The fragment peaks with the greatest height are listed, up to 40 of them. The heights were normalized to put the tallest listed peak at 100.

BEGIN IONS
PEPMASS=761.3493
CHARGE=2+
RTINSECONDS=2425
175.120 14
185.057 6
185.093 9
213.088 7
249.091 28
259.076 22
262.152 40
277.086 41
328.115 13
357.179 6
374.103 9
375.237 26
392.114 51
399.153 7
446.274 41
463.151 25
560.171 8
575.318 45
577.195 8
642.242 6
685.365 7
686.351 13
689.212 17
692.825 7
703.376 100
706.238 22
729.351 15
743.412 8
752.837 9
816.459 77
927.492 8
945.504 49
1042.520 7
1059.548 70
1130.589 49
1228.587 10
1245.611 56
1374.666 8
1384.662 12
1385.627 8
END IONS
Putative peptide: M[+15.9949]EDANEIQEALSR
P(correct): 0.99
Modifications: oxidation on M1 | Elemental formula: C60H100N18O26S | Calculated mass: 1520.6777 Da | Mass error: +4.2 ppm | Source protein: Charged multivesicular body protein 5 (CHMP5, Q9NZZ3) | Location: 139-151 | Measured neutral mass: 1520.684 Da
Fragment matches: 175.120 y1 +R; 262.152 y2 +S; 375.237 y3 +L; 446.274 y4 +A; 575.318 y5 +E; 703.376 y6 +Q; 816.459 y7 +I; 945.504 y8 +E; 1059.548 y9 +N; 1130.589 y10 +A; 1245.611 y11 +D; 1374.666 y12 +E; 277.086 b2 +M[+15.9949]E; 392.114 b3 +D; 463.151 b4 +A; 577.195 b5 +N; 706.238 b6 +E; 685.365 y6-H2O; 686.351 y6-NH3; 927.492 y8-H2O; 1042.520 y9-NH3; 1228.587 y11-NH3; 213.088 b2-CH4SO; 259.076 b2-H2O; 328.115 b3-CH4SO; 374.103 b3-H2O; 399.153 b4-CH4SO; 560.171 b5-NH3; 642.242 b6-CH4SO; 689.212 b6-NH3; 249.091 a2; 729.351 parent-CH4SO++; 752.837 parent-NH3++; 357.179 NEI internal

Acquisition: Taxonomy: Homo sapiens. Fragmentation used: HCD.